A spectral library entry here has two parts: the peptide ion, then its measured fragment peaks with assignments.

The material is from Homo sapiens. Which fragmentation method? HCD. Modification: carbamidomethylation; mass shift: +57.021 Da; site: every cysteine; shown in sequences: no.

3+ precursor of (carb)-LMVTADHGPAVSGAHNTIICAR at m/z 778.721
169.097	81	internal PA
169.134	307	?
173.056	115	?
175.119	617	y1
183.112	86	internal VT-H2O
183.149	131	?
183.559	86	?
197.128	90	?
198.124	109	?
201.123	113	internal VT
211.144	118	?
212.103	84	?
213.087	79	?
216.098	98	internal NT
217.136	163	?
226.119	104	internal GPA
228.134	385	?
229.118	105	?
234.040	164	?
240.134	88	?
241.129	78	?
242.150	124	?
245.131	161	?
252.110	159	internal HN
253.092	422	internal DH
260.142	106	y4 2+
265.118	99	?
284.102	98	?
288.138	833	b2
293.114	345	?
297.190	87	?
301.129	104	?
303.178	90	?
304.162	98	?
335.135	83	?
353.220	117	?
387.207	280	b3
397.186	90	b7-H2O 2+
406.187	163	y3
422.157	372	?
423.231	84	?
424.230	117	y7 2+
425.182	129	?
483.259	84	internal PAVSGA
484.249	150	y8-NH3 2+
492.755	127	y8 2+
504.984	136	?
519.270	326	y4
526.799	340	?
535.235	150	?
554.283	104	?
600.299	94	y11 2+
608.293	119	?
628.363	340	?
629.367	584	?
632.355	288	y5
650.325	143	?
654.337	169	?
655.348	470	?
664.373	116	?
671.370	135	?
672.377	549	?
684.365	290	?
721.357	123	?
733.402	488	y6
733.883	167	y14 2+
734.393	342	?
736.398	169	?
743.375	97	?
754.888	97	?
757.389	82	?
757.846	148	?
758.711	95	?
762.386	458	y15 2+
830.415	145	y7-NH3
830.917	357	y16 2+
831.421	490	y16 2+ M+1
843.408	108	?
847.443	999	y7
888.446	107	y17 2+
923.958	298	y18 2+
926.512	114	?
974.470	370	y19 2+
984.505	469	y8
1024.525	93	?
1032.535	964	?
1052.584	115	?
1094.513	146	?
1112.569	133	y10
1165.547	144	?
1181.588	104	y11-H2O
1199.588	510	y11
1280.629	93	y12-H2O
1298.646	142	y12
1350.629	133	b14
1466.756	148	y14
1467.740	109	?
1523.771	127	y15
1524.787	165	y15 M+1
1538.290	82	?
Certainty: 0.99

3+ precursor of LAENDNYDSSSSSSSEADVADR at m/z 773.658
147.077	46	internal SS-CO
157.062	75	internal SS-H2O
157.135	90	a2
175.073	63	internal SS
175.120	175	y1
185.129	115	b2
208.873	55	?
217.083	108	internal SE
217.263	65	?
226.083	93	?
230.076	64	?
231.289	50	?
249.284	66	?
280.393	61	?
290.148	88	y2
313.117	75	?
344.156	77	y3-NH3
361.185	170	y3
460.253	466	y4
527.247	71	?
537.228	73	?
573.409	80	?
575.286	339	y5
646.318	999	y6
700.925	102	?
775.364	477	y7
862.397	489	y8
863.389	153	?
935.368	160	b8
949.435	456	y9
1036.460	288	y10
Certainty: 0.99

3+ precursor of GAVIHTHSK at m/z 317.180
110.072	421	imm(H)
129.067	340	b2
129.075	25	?
129.103	203	y1-H2O
130.087	82	y1-NH3
143.119	305	internal AV-CO
147.114	91	y1
166.062	139	?
171.114	125	internal AV
183.114	17	?
185.166	737	internal VI-CO
195.089	77	?
199.109	24	?
211.121	18	internal HT-CO
213.161	91	internal VI
216.136	95	y2-H2O
221.105	41	internal HT-H2O
223.156	39	internal IH-CO
225.099	85	internal HS
228.136	23	b3
234.126	56	?
234.146	246	y2
239.115	375	internal HT
242.000	29	?
243.111	73	?
249.096	16	?
251.135	13	?
251.152	204	internal IH
252.152	18	?
255.992	46	?
266.734	15	?
272.024	73	?
274.494	34	y7 3+
279.148	20	?
284.012	18	?
287.150	73	?
296.155	470	y5-H2O 2+
305.160	999	y5 2+
308.137	27	internal THS-H2O
310.117	21	?
314.137	208	?
326.147	43	internal THS
340.153	36	?
343.693	36	?
344.157	39	?
350.220	111	internal VIH
352.201	28	internal IHT
352.696	266	y6-H2O 2+
353.197	275	y3-H2O
353.704	22	?
354.144	31	?
358.164	36	internal HTH-H2O
358.234	19	?
361.703	620	y6 2+
369.832	20	?
371.206	307	y3
376.173	63	internal HTH
393.722	23	?
402.232	106	y7-H2O 2+
411.237	211	y7 2+
436.229	22	?
446.757	24	y8 2+
454.244	158	y4-H2O
463.207	131	internal HTHS
472.253	507	y4
481.217	147	?
489.257	29	internal IHTH
547.280	37	?
573.292	80	?
576.292	24	?
591.302	313	y5-H2O
591.888	21	?
594.304	43	?
609.314	708	y5
675.361	31	?
693.370	25	?
722.401	144	y6
Certainty: 0.99

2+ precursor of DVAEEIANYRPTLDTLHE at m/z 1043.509
101.072	91	?
102.056	36	imm(E)
110.072	726	imm(H)
120.081	176	?
129.103	203	?
130.086	107	?
136.076	116	imm(Y)
147.113	224	?
156.077	41	?
169.134	34	?
187.108	151	a2
187.144	44	internal TL-CO
201.086	72	internal AE
201.123	35	?
215.103	131	b2
215.139	94	internal TL
228.133	37	?
233.166	42	?
243.134	49	internal EI
244.166	45	?
251.151	45	internal LH
267.109	118	y2-H2O
285.120	999	y2
286.118	37	?
286.145	69	b3
330.128	55	internal AEE
398.204	92	y3
472.143	33	?
499.254	174	y4
544.222	221	b5
545.235	41	?
614.270	45	y5
629.313	32	a6
657.311	101	b6
715.862	90	?
727.352	34	y6
728.354	38	b7
772.402	86	?
819.908	45	?
836.400	41	b15-NH3 2+
836.916	89	?
842.386	38	b8
856.614	34	?
874.455	50	?
874.719	46	?
874.961	137	?
875.447	41	?
901.435	43	b16 2+
917.480	33	?
917.806	170	?
918.143	140	?
918.472	135	?
924.426	32	?
925.457	100	y8
926.449	102	?
934.444	37	?
936.459	111	y16 2+
944.740	37	?
948.450	32	?
949.431	34	?
955.993	66	?
969.975	150	b17 2+
978.986	45	?
979.992	80	?
984.006	32	?
986.995	39	?
1005.469	89	b9
1012.002	45	?
1023.482	41	?
1025.474	41	?
1026.499	157	?
1028.002	36	?
1034.517	175	p-H2O 2+
1035.001	316	p-NH3 2+
1038.528	35	?
1069.529	35	?
1082.557	44	?
1096.156	35	?
1120.524	43	?
1129.523	38	?
1140.571	34	?
1150.568	37	?
1161.549	120	b10
1165.985	33	?
1174.578	33	?
1176.553	39	?
1204.576	34	?
1244.615	50	y10
1341.629	40	b12-H2O
1358.655	133	y11
1429.705	154	y12
1473.688	42	?
1543.774	86	?
1554.589	40	?
1587.779	177	b14
1588.760	134	?
1689.801	44	?
1773.904	80	a16
1801.899	269	b16
1802.896	363	b16 M+1
Certainty: 0.99

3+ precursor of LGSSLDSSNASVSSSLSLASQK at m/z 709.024
129.102	76	y1-H2O
130.086	41	y1-NH3
147.076	56	internal SS-CO
147.113	95	y1
157.061	54	internal SS-H2O
159.113	77	internal SV-CO
171.113	94	b2
173.128	74	internal SL-CO
175.071	74	internal SS
185.165	80	?
187.107	73	internal SV
201.123	97	internal SL
213.159	46	?
216.098	59	internal SQ
226.082	66	?
240.134	43	b3-H2O
244.093	90	?
244.164	42	?
255.108	36	?
256.129	58	?
257.161	49	y2-H2O
258.144	128	b3
270.145	81	?
272.160	38	internal SLA
275.171	84	y2
309.155	52	?
327.166	115	b4-H2O
337.022	68	?
345.176	71	b4
357.176	54	?
360.150	38	internal SSNA
362.203	490	y3
408.234	57	y8-H2O 2+
415.230	58	y4-H2O
426.200	33	?
429.173	31	?
430.265	54	a5
433.240	374	y4
440.250	59	b5-H2O
444.208	32	?
458.264	86	b5
466.719	103	?
475.174	44	?
492.224	51	?
492.717	92	?
501.230	212	?
510.235	94	?
528.241	35	?
544.194	36	?
546.325	286	y5
550.764	183	?
555.277	43	b6-H2O
559.767	38	?
573.288	160	b6
594.283	50	?
603.284	115	?
615.359	35	?
633.356	999	y6
642.309	58	b7-H2O
660.318	56	b7
672.303	45	?
675.309	51	?
692.241	130	?
711.326	35	?
729.330	53	?
746.439	423	y7
815.464	32	y8-H2O
819.345	33	?
833.472	451	y8
843.378	60	b9-H2O
844.364	37	b9-NH3
861.397	161	b9
880.414	83	?
884.474	32	?
897.401	38	?
902.498	42	y9-H2O
903.488	45	?
914.418	83	b10-H2O
920.504	473	y9
932.429	214	b10
954.498	44	?
966.422	49	?
971.515	136	?
983.443	77	?
984.433	130	?
989.528	113	y10-H2O
1001.452	600	b11-H2O
1007.536	966	y10
1019.464	202	b11
1083.497	40	?
1100.518	117	b12-H2O
1106.605	168	y11
1118.529	69	b12
1187.549	43	b13-H2O
1193.639	89	y12
1194.626	52	?
1204.584	33	?
1343.607	42	?
1361.629	44	b15-H2O
1362.611	45	b15-NH3
Certainty: 0.99

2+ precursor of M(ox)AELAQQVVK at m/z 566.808
119.050	22	?
127.087	59	?
129.103	75	y1-H2O
130.087	111	y1-NH3
136.076	999	?
147.113	347	y1
147.124	21	?
155.082	88	b2-CH4SO
191.085	464	a2
207.114	72	?
219.080	879	b2
225.124	17	?
233.093	204	?
242.151	129	?
245.077	34	?
246.182	216	y2
251.077	26	?
251.103	428	?
256.092	51	?
261.091	22	?
262.073	23	?
278.155	29	?
279.098	814	?
284.012	20	?
284.126	99	b3-CH4SO
324.156	20	?
328.164	19	internal AQQ
345.251	97	y3
348.123	739	b3
360.161	20	?
365.186	221	?
369.178	21	?
370.176	17	?
371.194	63	?
374.215	17	?
397.157	32	?
397.210	70	b4-CH4SO
408.141	313	?
433.213	30	a4
445.174	64	?
456.288	19	y4-NH3
461.207	186	b4
473.311	151	y4
476.221	22	?
479.973	20	?
494.229	277	?
496.229	23	?
498.283	95	?
501.740	19	?
502.235	21	?
507.976	56	?
510.000	17	?
510.749	23	?
511.250	24	?
521.251	25	?
525.805	28	?
526.300	74	?
532.243	139	b5
534.807	866	p-CH4SO 2+
534.887	28	?
535.381	24	?
539.185	71	?
540.317	20	?
549.296	26	?
550.267	20	?
552.272	19	?
557.232	65	?
557.724	119	?
557.802	162	p-H2O 2+
558.218	110	?
583.361	25	?
584.348	60	?
593.298	409	?
601.367	368	y5
615.347	24	?
650.294	54	?
660.309	33	b6
672.406	936	y6
724.339	424	?
727.360	21	?
752.340	18	?
763.381	77	?
785.490	900	y7
788.372	56	?
828.423	24	?
835.373	81	?
853.380	936	?
887.437	78	b8
892.425	220	?
896.538	66	?
914.532	878	y8
916.549	89	?
950.404	54	?
968.408	569	?
982.536	19	?
985.571	179	y9
986.558	102	?
987.529	18	?
988.502	21	?
995.561	98	?
Certainty: 0.99